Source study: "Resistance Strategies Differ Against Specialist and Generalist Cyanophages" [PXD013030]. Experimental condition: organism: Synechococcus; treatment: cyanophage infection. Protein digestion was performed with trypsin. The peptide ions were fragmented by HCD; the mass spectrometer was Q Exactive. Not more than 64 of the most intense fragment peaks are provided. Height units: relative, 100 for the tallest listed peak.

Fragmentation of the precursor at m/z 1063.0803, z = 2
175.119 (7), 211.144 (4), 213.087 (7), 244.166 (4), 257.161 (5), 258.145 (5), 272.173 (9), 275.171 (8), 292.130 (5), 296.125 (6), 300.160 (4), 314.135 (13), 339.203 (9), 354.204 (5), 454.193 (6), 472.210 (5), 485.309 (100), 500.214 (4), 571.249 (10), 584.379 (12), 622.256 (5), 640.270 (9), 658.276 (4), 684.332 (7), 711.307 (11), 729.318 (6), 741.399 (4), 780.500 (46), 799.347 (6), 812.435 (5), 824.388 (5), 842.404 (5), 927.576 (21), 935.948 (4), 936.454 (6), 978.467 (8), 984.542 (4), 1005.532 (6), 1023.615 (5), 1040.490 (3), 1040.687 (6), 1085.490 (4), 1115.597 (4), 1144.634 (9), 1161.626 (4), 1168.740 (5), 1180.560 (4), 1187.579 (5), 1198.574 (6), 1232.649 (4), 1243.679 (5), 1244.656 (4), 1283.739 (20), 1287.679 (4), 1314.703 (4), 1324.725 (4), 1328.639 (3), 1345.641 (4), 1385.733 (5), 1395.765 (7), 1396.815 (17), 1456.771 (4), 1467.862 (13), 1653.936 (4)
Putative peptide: SAPDTWAIDQLFPVVPIQK, 0.90
PTMs: none | Molecular formula: C100H153N23O28 | Theoretical neutral mass: 2124.1255 Da | Error: +9.6 ppm | Intensity explained: 70% | Backbone bonds with an ion: 10 of 18 | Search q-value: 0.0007 | Measured neutral mass: 2124.146 Da
Interpreted peaks: y(2) +QK (275.171) | y(4) +PI (485.309) | y(5) +V (584.379) | y(7) +PV (780.500) | y(8) +F (927.576) | y(11) +DQL (1283.739) | y(12) +I (1396.815) | y(13) +A (1467.862) | y(14) +W (1653.936) | b(5) (472.210) | b(6) +W (658.276) | b(7) +A (729.318) | b(8) +I (842.404) | b(10) +DQ (1085.490) | b(11) +L (1198.574) | b(12) +F (1345.641) | y(2)-H2O (257.161) | y(2)-NH3 (258.145) | y(9)-NH3 (1023.615) | b(5)-H2O (454.193) | b(6)-H2O (640.270) | b(7)-H2O (711.307) | b(8)-H2O (824.388) | b(11)-H2O (1180.560) | internal PI (211.144) | internal PD (213.087) | internal PDT-H2O (296.125) | internal PDT (314.135) | internal PIQ (339.203) | internal PDTW (500.214) | internal PDTWA (571.249) | internal PDTWAI (684.332)